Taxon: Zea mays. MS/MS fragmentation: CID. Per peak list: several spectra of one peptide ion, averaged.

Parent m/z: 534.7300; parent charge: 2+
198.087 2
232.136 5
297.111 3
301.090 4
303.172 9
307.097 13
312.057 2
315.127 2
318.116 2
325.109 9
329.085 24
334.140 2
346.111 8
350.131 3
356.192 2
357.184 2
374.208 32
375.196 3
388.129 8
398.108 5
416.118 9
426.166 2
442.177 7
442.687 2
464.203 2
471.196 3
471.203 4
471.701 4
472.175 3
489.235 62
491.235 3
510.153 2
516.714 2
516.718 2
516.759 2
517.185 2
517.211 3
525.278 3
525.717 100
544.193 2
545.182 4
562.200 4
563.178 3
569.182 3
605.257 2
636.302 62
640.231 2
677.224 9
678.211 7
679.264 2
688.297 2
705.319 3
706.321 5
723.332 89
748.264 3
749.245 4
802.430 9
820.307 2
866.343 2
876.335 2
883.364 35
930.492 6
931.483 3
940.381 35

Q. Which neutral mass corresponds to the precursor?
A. With 1.00728 as the proton mass, (m/z − 1.00728) × 2 = 1067.445 Da.

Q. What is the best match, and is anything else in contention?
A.
* QGC(cam)SFDAAGR 0.99

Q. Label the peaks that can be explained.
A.
y2 232.136
y3 303.172
int(DAAG) 315.127
a3 318.116
b3-17 329.085
int(FDA) 334.140
b3 346.111
int(SFD) 350.131
y4-17 357.184
y4 374.208
b4-17 416.118
y8^2 442.177
y5 489.235
int(C(cam)SFD) 510.153
prec-18^2 525.717
b5-18 562.200
b5-17 563.178
y6 636.302
b6-18 677.224
b6-17 678.211
y7-18 705.319
y7 723.332
b7-18 748.264
b7-17 749.245
y8-17 866.343
y8 883.364
y9 940.381

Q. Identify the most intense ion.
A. The m/z 525.717 peak is prec-18^2, meaning the whole peptide after loss of water.